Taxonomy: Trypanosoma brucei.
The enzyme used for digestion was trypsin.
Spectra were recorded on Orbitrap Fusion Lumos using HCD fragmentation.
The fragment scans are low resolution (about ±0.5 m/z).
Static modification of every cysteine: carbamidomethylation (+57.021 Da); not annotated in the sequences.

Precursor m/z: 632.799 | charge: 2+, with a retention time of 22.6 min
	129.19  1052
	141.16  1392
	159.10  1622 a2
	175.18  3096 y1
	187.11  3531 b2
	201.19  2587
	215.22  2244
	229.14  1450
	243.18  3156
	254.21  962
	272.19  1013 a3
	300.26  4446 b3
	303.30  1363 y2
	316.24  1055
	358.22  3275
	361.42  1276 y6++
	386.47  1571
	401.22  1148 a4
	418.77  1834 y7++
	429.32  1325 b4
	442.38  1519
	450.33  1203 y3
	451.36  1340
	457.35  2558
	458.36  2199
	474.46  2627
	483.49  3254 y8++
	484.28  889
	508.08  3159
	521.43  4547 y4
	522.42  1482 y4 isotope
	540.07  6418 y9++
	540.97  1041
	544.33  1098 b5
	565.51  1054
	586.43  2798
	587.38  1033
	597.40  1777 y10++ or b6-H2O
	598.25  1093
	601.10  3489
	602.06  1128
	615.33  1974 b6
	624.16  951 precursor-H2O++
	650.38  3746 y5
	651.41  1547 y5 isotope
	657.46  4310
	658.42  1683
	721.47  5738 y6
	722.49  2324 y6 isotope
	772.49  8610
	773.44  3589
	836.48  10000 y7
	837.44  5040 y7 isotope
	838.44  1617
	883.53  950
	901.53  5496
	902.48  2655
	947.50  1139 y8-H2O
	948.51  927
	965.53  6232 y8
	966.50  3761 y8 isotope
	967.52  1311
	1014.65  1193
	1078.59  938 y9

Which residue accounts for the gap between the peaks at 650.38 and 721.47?
Delta = 71.09; match: alanine (A) (residue mass 71.04).

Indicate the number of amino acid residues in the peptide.
The peptide is 11 residues long.

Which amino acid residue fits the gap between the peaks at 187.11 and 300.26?
The spacing comes out at 113.15. That corresponds to leucine or isoleucine (L/I), residue mass 113.08.

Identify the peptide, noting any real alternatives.
  ADLEDAEAM[+15.9949]KR (confidence 0.99)

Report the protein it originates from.
69 kDa paraflagellar rod protein (PFRA, P22225), residues 308 to 318; number of other genes with the same peptide: 1.

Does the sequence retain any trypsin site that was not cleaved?
1 in total, after K10.

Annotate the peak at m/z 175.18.
m/z 175.18 is assigned as y1, that is, the last residue (R), charge 1+.